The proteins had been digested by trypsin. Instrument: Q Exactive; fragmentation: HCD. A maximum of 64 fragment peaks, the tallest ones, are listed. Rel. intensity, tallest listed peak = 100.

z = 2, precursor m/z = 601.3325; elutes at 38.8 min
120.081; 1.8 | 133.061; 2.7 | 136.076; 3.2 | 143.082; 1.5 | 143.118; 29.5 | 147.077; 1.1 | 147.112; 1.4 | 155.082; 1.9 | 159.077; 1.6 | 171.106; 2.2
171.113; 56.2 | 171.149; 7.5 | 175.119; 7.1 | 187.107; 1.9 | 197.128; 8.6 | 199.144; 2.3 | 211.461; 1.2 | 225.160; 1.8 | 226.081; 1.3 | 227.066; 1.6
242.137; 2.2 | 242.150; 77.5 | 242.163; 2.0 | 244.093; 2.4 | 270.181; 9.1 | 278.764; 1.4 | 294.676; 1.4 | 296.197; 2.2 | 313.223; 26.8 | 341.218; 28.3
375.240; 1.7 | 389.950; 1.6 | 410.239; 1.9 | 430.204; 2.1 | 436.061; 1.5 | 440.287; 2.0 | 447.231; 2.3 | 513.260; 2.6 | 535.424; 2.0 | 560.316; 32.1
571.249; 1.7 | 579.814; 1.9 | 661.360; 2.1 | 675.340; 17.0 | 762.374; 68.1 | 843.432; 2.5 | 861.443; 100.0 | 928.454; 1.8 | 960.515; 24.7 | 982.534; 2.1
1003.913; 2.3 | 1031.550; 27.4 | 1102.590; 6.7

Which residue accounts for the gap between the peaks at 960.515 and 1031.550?
They sit 71.035 apart, and that matches alanine (A) (residue mass 71.037).

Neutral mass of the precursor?
From (m/z − 1.00728) × 2 we get 1200.650 Da.

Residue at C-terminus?
R, that is, arginine.

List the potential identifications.
VAAVVSDLNSAR
Match confidence: 0.99

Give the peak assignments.
mz,ion
175.119,y1
447.231,y4
560.316,y5
675.340,y6
762.374,y7
861.443,y8
960.515,y9
1031.550,y10
1102.590,y11
171.113,b2
242.150,b3
341.218,b4
440.287,b5
430.204,y4-NH3
843.432,y8-H2O
143.118,a2
313.223,a4
143.082,int AA
159.077,int SA
171.149,int VV-CO
187.107,int VS
199.144,int VV
270.181,int AVV